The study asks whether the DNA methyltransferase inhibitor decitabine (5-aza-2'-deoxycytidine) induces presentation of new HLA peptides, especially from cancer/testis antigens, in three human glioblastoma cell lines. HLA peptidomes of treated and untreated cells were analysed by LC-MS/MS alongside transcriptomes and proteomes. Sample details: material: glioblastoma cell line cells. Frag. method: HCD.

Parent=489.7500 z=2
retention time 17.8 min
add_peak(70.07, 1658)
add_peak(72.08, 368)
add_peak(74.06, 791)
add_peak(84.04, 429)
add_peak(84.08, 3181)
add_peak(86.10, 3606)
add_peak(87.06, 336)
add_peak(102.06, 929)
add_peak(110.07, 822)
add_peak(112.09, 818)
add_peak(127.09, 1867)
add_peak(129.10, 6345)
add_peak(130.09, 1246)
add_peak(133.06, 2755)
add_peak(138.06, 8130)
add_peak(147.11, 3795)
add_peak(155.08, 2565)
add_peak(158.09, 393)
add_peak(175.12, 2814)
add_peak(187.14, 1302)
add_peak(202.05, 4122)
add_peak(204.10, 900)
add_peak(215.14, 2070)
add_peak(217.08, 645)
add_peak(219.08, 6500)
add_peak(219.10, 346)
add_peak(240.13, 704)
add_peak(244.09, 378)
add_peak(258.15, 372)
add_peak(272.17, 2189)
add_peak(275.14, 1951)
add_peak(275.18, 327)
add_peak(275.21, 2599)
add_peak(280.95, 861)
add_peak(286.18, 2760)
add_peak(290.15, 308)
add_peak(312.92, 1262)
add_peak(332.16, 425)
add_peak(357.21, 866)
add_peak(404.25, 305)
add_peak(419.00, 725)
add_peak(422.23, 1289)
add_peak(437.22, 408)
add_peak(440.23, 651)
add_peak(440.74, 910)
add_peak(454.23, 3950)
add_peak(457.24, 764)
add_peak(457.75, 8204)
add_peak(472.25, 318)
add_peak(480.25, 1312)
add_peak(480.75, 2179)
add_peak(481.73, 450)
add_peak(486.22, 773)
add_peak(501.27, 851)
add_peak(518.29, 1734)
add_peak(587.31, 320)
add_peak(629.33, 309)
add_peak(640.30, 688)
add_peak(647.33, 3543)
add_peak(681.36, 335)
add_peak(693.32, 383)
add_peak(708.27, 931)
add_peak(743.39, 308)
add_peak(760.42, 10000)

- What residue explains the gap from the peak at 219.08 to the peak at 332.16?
  They sit 113.08 apart, and that matches leucine or isoleucine (L/I) (residue mass 113.08).

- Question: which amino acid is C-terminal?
  Lysine, written K.

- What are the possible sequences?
  AM(ox)LENEKK
How sure: secure

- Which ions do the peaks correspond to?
  E-H2O immonium at 84.04, K-NH3 immonium at 84.08, L/I immonium at 86.10, N immonium at 87.06, E immonium at 102.06, y1-H2O at 129.10, y1-NH3 at 130.09, y1 at 147.11, b2-CH4SO at 155.08, b2 at 219.08, y2 at 275.21, b3 at 332.16, y3 at 404.25, y7-CH4SO^2+ at 422.23, y7^2+ at 454.23, precursor-CH4SO^2+ at 457.75, precursor-H2O^2+ at 480.75, y4-NH3 at 501.27, y4 at 518.29, y5-H2O at 629.33, y5 at 647.33, y6-NH3 at 743.39, y6 at 760.42